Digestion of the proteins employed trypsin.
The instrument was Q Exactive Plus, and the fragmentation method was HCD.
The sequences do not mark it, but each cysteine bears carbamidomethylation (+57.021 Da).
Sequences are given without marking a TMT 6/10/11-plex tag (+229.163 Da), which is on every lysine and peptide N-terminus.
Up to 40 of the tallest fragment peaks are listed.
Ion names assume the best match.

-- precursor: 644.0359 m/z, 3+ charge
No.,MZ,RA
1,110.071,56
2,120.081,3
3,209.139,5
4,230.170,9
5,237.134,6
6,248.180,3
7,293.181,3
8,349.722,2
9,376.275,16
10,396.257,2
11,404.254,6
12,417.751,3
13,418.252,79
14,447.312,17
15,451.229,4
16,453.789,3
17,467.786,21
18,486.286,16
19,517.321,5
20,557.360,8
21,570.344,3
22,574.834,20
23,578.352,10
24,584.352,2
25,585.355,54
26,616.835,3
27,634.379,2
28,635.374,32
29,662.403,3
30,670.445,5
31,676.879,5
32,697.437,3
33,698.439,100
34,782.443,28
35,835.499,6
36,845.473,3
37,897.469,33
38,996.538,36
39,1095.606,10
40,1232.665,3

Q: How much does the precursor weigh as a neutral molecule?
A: (m/z − 1.00728) × 3 = 1929.086 Da.

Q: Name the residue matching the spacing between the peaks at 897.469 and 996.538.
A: The gap amounts to 99.069; the matching residue is valine (V) at residue mass 99.068.

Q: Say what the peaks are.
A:
376.275  y1 +K
447.312  y2 +A
578.352  y3 +M
635.374  y4 +G
782.443  y5 +F
897.469  y6 +D
996.538  y7 +V
1095.606  y8 +V
1232.665  y9 +H
616.835  y9++
486.286  b3 +AAN
585.355  b4 +V
698.439  b5 +I
835.499  b6 +H
418.252  b6++
467.786  b7++ +V
517.321  b8++ +V
574.834  b9++ +D
676.879  b11++ +FG
557.360  a4
670.445  a5
209.139  internal HV-CO
237.134  internal HV
451.229  internal HVVD
110.071  imm H
120.081  imm F
230.170  intact tag

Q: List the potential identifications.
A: AANVIHVVDFGMAK
Reliability: confident, 99%